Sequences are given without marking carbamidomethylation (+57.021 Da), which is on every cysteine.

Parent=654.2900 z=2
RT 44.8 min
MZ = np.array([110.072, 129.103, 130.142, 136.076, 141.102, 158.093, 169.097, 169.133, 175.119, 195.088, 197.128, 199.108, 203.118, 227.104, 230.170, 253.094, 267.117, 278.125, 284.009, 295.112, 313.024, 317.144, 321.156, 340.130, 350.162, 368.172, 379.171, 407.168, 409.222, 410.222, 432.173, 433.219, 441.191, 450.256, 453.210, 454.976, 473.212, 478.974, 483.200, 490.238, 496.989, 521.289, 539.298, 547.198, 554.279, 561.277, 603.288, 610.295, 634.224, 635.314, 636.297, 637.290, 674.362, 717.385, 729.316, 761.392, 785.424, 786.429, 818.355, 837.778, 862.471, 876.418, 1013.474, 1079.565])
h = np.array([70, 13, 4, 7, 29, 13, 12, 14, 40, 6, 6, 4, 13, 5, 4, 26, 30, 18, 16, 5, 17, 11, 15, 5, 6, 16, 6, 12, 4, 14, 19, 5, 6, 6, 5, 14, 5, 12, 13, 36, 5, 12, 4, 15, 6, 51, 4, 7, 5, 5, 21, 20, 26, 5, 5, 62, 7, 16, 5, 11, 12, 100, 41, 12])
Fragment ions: 110.072 [imm(H)]; 158.093 [y1-17]; 175.119 [y1]; 253.094 [int(HD)]; 267.117 [a2]; 295.112 [b2]; 368.172 [b3-64]; 432.173 [b3]; 433.219 [y5]; 453.210 [int(HDSL)]; 473.212 [y6-17]; 483.200 [b4-64]; 490.238 [y6]; 547.198 [b4]; 561.277 [y7]; 634.224 [b5]; 674.362 [y8]; 729.316 [b6-18]; 761.392 [y9]; 818.355 [b7]; 876.418 [y10]; 1013.474 [y11]
Peptide: M(ox)FHDSLAGGSGGR - very likely
Chemical formula: C53H82N18O19S
Monoisotopic mass: 1306.5724 Da
Error: -5.3 ppm
Intensity explained: 58%
Bond coverage: 8 of 12
Protein's organism: Homo sapiens
Neutral mass: 1306.565 Da

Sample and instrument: Species of origin: Homo sapiens. Digested with trypsin. Spectra were acquired by HCD fragmentation.